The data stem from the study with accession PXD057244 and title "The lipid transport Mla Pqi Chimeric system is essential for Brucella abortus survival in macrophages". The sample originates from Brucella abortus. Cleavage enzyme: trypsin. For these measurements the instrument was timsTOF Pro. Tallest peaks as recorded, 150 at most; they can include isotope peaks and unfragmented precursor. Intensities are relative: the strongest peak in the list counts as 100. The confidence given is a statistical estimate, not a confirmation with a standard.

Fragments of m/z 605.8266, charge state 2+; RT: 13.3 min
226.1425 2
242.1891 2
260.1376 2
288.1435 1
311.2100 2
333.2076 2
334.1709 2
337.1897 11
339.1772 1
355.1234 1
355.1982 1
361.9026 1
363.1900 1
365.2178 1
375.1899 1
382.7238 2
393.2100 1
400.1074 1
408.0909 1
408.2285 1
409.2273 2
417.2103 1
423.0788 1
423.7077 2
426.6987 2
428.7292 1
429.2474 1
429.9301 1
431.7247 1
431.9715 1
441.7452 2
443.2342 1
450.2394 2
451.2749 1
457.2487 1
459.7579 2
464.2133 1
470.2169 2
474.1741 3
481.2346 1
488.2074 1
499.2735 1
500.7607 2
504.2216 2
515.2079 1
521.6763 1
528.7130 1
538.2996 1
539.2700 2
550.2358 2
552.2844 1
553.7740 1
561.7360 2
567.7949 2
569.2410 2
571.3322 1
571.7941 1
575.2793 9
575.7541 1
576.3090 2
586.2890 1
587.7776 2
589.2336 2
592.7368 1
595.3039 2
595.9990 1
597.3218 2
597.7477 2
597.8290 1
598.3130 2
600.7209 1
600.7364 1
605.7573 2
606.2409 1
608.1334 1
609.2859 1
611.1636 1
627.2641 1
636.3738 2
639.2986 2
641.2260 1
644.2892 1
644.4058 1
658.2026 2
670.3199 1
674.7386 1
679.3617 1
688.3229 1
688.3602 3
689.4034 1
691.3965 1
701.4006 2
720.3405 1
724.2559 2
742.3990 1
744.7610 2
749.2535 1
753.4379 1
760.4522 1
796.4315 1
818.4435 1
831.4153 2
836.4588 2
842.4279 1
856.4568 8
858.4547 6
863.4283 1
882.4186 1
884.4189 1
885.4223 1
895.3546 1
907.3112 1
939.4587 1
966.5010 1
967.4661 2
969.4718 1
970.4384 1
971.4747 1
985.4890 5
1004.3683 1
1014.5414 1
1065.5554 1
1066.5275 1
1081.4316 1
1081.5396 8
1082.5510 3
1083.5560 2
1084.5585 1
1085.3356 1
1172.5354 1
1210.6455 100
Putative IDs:
- KPEPAIAEEAR, confident, 99%
Monoisotopic mass: 1209.6354 Da
Error: +2.7 ppm
Cleavages seen: 5 of 10
Source protein: Fimbrial subunit PilA (BruAb1_1640, Q57BM4)
Protein's organism: Brucella abortus
Ion assignments: y5++ 288.1435; b3-H2O+ 337.1897; b3+ 355.1982; y8++ 428.7292; y5+ 575.2793; precursor-NH3++ 597.3218; precursor-NH3++ M+1 597.8290; b6+ 636.3738; y6+ 688.3602; b7-H2O+ 689.4034; b8-H2O+ 818.4435; b8+ 836.4588; y8+ 856.4568; y9+ 985.4890; precursor+ 1210.6455